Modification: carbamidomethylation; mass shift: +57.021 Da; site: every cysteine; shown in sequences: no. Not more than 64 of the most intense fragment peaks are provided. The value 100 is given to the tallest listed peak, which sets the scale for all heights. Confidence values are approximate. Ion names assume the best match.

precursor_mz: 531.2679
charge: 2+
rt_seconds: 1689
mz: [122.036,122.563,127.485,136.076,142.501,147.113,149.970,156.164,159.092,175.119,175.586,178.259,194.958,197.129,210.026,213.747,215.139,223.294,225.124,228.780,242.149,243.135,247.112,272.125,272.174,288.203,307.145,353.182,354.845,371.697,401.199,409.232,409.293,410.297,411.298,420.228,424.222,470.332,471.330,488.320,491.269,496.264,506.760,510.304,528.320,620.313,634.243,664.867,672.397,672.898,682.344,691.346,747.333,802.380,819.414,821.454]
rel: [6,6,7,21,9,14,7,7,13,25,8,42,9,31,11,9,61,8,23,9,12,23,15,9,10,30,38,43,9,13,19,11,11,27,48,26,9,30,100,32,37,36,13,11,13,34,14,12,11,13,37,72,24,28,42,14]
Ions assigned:
y1+: 147.113
a2+: 215.139
b2-H2O+: 225.124
b2+: 243.135
internal AEA: 272.125
y2+: 307.145
b3-H2O+: 353.182
y7-H2O++: 401.199
y3+: 420.228
b4-H2O+: 424.222
y4+: 491.269
y5+: 620.313
y6+: 691.346
y7-NH3+: 802.380
y7+: 819.414
Best hit: ELQAEALCK, probability 0.99
Chemical formula: C44H76N12O16S
Theoretical neutral mass: 1060.5223 Da
Mass error: -1.0 ppm
Explained intensity: 38%
Cleavages seen: 7 of 8
Order not shown by the fragments: E1-L2

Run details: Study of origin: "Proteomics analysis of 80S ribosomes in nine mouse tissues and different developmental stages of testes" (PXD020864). The biological material was derived from Mus musculus. Recorded for this sample: material: testis; time: 4 weeks postnatal; extract: 80S ribosome (monosome) proteins. Digestion was done with trypsin. Tandem mass spectra were obtained on Orbitrap Fusion Lumos by means of HCD fragmentation.